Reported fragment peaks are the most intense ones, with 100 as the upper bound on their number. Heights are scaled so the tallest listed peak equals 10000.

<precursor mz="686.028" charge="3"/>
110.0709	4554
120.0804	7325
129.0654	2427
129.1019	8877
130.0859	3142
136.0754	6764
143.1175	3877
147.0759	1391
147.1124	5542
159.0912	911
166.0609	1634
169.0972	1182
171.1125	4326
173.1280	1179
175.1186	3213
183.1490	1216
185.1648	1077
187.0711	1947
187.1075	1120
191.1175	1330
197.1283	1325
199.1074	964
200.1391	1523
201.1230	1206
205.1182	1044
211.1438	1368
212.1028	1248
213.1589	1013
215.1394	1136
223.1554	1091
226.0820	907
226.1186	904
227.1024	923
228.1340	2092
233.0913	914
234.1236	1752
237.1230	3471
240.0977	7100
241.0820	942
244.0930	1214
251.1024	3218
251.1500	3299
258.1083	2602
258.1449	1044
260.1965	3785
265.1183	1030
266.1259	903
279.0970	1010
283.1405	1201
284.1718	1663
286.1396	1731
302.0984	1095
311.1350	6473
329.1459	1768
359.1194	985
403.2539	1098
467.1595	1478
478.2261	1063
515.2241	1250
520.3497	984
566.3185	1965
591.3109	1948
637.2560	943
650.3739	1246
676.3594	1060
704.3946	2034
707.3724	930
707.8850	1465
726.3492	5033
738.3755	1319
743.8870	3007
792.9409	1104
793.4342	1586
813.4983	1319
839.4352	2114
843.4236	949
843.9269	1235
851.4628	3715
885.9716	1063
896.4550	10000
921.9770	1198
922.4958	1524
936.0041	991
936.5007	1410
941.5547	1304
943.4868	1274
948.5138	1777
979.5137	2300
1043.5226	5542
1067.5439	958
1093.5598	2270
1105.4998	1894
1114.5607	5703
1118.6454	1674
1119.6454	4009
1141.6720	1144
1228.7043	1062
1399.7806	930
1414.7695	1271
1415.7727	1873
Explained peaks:
129.1019 → y1-H2O
120.0804 → immonium F
147.1124 → y1
110.0709 → immonium H
171.1125 → b2
143.1175 → a2
260.1965 → y2
130.0859 → y1-NH3
1415.7727 → y13 isotope
286.1396 → b3
707.8850 → y13 2+
813.4983 → y7
941.5547 → y8
943.4868 → y18 2+
1414.7695 → y13
650.3739 → y12 2+
244.0930 → int(ADG)
1141.6720 → y10
792.9409 → y15 2+
302.0984 → int(DGE)
885.9716 → y17 2+
1228.7043 → y11
258.1449 → a3
359.1194 → int(DGEG)
520.3497 → y4
Rank 1: VADGEGIDASSLQHGVFIIK (confidence 0.99)
Calculated mass: 2055.0637 Da; Intensity explained: 29%; Bond coverage: 12 of 19; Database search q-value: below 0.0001; Precursor neutral mass: 2055.062 Da; Residues the ladder does not order: V1-A2, G4-E5, G6-I7, S11-L12, H14-V16, F17-I18

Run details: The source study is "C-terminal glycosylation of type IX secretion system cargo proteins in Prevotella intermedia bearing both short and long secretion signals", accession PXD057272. Origin (species): Prevotella intermedia ATCC 25611 = DSM 20706. Experimental condition: strain: ATCC 25611; medium: brain-heart infusion and tryptic soy broth with hemin, vitamin K and cysteine; time: 24 h growth. Digested with trypsin. Measured on Orbitrap Fusion Lumos.